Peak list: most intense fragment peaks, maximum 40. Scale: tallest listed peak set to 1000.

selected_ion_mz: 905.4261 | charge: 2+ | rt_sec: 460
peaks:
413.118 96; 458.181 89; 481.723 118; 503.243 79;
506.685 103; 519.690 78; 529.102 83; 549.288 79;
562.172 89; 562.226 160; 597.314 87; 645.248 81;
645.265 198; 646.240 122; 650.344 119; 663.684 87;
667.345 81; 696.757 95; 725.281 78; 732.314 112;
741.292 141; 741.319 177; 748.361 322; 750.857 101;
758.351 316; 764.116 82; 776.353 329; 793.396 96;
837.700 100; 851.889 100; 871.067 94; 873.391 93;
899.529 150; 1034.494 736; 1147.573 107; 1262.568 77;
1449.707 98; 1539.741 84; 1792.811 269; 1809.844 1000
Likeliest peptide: C[+57.0215]ISNSTLPTGETSVDTK, probable
PTMs: carbamidomethylation on C1
Backbone bonds with an ion: 6 of 16
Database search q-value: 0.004
Species: Mus musculus
Neutral mass: 1808.838 Da
Stretches of unproven order: C1-S3, N4-S5, P8-E11, S13-K17
Fragment annotation:
| m/z | ion |
|---|---|
| 549.288 | y5+ |
| 562.226 | b5+ |
| 645.265 | b6-H2O+ |
| 646.240 | b6-NH3+ |
| 650.344 | y6+ |
| 748.361 | a7+ |
| 758.351 | b7-H2O+ |
| 776.353 | b7+ |
| 1034.494 | y10+ |
| 1147.573 | y11+ |
| 1449.707 | y14+ |
| 1809.844 | precursor+ |

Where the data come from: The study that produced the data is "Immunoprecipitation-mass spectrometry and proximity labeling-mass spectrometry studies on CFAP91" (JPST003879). The origin of the sample is Mus musculus. Sample details: method: nanoLC-MS/MS, timsTOF Pro. Proteolysis was carried out with trypsin.